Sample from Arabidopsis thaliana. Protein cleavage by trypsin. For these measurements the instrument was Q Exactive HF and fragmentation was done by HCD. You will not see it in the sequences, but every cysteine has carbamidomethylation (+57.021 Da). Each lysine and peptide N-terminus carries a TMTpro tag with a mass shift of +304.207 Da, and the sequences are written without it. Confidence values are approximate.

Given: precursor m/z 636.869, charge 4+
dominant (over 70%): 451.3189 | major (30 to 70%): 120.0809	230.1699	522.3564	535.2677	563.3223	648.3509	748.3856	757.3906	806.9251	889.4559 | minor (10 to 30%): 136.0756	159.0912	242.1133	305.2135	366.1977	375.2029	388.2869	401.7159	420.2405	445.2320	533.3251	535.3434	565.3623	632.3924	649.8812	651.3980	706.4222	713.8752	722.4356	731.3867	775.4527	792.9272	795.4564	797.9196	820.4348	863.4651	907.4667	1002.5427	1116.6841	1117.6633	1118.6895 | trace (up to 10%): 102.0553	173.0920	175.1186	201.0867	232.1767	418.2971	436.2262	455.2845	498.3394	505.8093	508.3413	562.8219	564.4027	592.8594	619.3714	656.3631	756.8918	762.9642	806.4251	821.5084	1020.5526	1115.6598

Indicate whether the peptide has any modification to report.
No, there is none to report.

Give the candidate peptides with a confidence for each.
DDLTASLILNDKGEK
Certainty: 0.90

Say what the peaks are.
102.0553: imm(E) | 305.2135: intact tag | 420.2405: b(1) | 451.3189: y(1) | 535.2677: b(2) | 535.3434: y(4)^2+ | 592.8594: y(5)^2+ | 619.3714: y(3)-H2O | 648.3509: b(3) | 649.8812: y(6)^2+ | 706.4222: y(7)^2+ | 731.3867: b(4)-H2O | 762.9642: y(8)^2+ | 820.4348: b(5) | 889.4559: b(6)-H2O | 907.4667: b(6) | 1002.5427: b(7)-H2O | 1020.5526: b(7)

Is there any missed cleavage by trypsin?
Cleavage was missed after K12, for a total of 1.

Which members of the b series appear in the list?
b1, b2, b3, b5, b6 and b7.

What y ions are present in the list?
y1, y4, y5, y6, y7 and y8.